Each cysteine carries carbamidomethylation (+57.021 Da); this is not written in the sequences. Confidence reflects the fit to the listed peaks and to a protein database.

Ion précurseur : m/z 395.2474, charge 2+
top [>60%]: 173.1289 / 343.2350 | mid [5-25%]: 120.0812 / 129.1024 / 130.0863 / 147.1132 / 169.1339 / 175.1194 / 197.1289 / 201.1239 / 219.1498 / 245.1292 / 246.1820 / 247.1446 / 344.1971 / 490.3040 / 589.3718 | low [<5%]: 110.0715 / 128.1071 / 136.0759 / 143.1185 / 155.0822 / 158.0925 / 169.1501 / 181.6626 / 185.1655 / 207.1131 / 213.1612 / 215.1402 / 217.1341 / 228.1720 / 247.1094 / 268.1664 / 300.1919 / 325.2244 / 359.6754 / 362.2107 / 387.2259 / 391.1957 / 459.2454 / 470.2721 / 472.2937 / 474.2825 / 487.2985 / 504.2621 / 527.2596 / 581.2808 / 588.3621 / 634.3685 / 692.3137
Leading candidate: SLVFPVK, probability 99%
Modified residues: none; Theoretical neutral mass: 788.4796 Da; Precursor error: +0.8 ppm; Share of listed intensity explained: 87%; Bonds covered: 5 of 6
Assignments:
* 173.13 = a2
* 343.24 = y3
* 490.30 = y4
* 169.13 = PV-CO internal
* 147.11 = y1
* 201.12 = b2
* 589.37 = y5
* 197.13 = PV internal
* 120.08 = F immonium
* 246.18 = y2
* 344.20 = VFP internal
* 219.15 = VF-CO internal
* 129.10 = y1-H2O
* 247.14 = VF internal
* 245.13 = FP internal
* 130.09 = y1-NH3
* 185.17 = LV-CO internal
* 217.13 = FP-CO internal
* 472.29 = y4-H2O
* 325.22 = y3-H2O
* 300.19 = b3
* 213.16 = LV internal
* 228.17 = y2-H2O

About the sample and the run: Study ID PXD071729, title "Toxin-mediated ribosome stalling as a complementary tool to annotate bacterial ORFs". The sample analysed here came from Mycobacterium tuberculosis H37Rv. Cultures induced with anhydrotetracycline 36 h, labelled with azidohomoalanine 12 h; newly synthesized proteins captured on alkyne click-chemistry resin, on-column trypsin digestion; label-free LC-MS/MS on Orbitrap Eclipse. Enzyme used for proteolysis: trypsin. MS used: Orbitrap Eclipse.